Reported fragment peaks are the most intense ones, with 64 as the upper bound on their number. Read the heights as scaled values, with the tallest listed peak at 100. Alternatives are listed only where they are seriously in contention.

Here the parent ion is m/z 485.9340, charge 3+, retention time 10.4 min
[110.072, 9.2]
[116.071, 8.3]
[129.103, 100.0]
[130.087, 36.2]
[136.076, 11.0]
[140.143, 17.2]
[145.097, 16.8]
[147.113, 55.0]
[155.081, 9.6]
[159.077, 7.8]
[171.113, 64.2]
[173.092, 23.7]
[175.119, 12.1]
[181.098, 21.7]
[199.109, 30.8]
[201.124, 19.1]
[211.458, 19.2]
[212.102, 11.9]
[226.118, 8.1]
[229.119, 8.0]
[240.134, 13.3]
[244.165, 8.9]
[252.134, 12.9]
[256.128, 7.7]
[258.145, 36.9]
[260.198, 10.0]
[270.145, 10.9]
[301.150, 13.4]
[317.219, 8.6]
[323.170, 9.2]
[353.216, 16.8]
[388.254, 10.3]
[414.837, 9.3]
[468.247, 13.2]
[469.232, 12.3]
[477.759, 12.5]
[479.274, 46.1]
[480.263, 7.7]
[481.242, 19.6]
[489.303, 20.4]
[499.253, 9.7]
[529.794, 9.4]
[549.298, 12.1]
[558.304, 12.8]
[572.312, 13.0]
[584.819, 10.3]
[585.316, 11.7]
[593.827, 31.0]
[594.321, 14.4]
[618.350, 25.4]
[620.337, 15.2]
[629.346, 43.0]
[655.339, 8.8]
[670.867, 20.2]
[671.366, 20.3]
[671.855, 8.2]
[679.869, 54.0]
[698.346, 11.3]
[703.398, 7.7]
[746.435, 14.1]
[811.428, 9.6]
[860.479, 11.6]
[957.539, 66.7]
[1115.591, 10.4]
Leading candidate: PTAAGTPNKETAGLK
Chance of being right: 99%
Close rivals: none close
Modified residues: none
Molecular formula: C62H106N18O22
Calculated mass: 1454.7729 Da
Precursor error: +5.0 ppm
Bonds covered: 14 of 14
Species: Homo sapiens
Neutral mass: 1454.780 Da
Residues the ladder does not order: none
Peak identities:
147.113,y(1)
260.198,y(2)
317.219,y(3)
388.254,y(4)
489.303,y(5)
618.350,y(6)
746.435,y(7)
860.479,y(8)
957.539,y(9)
479.274,y(9)²⁺
529.794,y(10)²⁺
1115.591,y(11)
558.304,y(11)²⁺
593.827,y(12)²⁺
629.346,y(13)²⁺
679.869,y(14)²⁺
199.109,b(2)
270.145,b(3)
499.253,b(6)
655.339,b(14)²⁺
129.103,y(1)-H2O
130.087,y(1)-NH3
549.298,y(11)-H2O²⁺
584.819,y(12)-H2O²⁺
585.316,y(12)-NH3²⁺
620.337,y(13)-H2O²⁺
670.867,y(14)-H2O²⁺
671.366,y(14)-NH3²⁺
181.098,b(2)-H2O
252.134,b(3)-H2O
323.170,b(4)-H2O
481.242,b(6)-H2O
171.113,a(2)
480.263,precursor-NH3³⁺
145.097,TA-CO internal
155.081,TA-H2O internal
159.077,GT internal
173.092,TA internal
212.102,PN internal
240.134,KE-H2O internal
256.128,GTP internal
258.145,KE internal
301.150,TAAG internal

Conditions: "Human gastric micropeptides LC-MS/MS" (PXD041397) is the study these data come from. The sample is from Homo sapiens. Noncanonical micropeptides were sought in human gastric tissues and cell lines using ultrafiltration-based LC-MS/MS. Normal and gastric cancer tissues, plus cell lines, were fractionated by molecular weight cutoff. Digest: trypsin. Acquisition instrument: Orbitrap Fusion Lumos.